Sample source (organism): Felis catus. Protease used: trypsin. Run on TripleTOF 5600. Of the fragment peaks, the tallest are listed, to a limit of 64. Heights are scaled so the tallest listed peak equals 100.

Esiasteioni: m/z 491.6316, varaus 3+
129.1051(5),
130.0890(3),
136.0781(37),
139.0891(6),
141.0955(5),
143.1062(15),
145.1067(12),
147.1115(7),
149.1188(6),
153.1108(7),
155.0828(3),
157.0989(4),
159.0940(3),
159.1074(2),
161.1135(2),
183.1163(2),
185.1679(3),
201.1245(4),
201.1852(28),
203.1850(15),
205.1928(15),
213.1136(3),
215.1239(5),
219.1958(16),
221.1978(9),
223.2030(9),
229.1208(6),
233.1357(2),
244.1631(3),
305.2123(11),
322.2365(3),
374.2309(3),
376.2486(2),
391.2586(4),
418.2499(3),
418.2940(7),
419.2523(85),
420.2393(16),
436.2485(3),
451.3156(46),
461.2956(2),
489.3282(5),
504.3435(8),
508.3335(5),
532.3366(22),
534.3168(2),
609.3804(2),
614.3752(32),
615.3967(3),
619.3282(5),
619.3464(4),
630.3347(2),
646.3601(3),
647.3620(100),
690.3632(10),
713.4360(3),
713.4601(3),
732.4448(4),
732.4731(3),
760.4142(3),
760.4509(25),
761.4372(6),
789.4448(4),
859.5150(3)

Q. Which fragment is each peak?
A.
451.3156,y1 +K[iTRAQ8plex]
614.3752,y2 +Y
419.2523,b1 +[iTRAQ8plex]-N
532.3366,b2 +I
647.3620,b3 +D
760.4509,b4 +L
859.5150,b5 +V
630.3347,b3-NH3
391.2586,a1
504.3435,a2
305.2123,tag ion

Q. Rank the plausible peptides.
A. [iTRAQ8plex]-NIDLVYK[iTRAQ8plex] [99%]

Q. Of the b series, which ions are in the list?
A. b1, b2, b3, b4 and b5.

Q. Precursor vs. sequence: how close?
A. That is an error of -8.8 ppm, since the calculated m/z is 491.6359.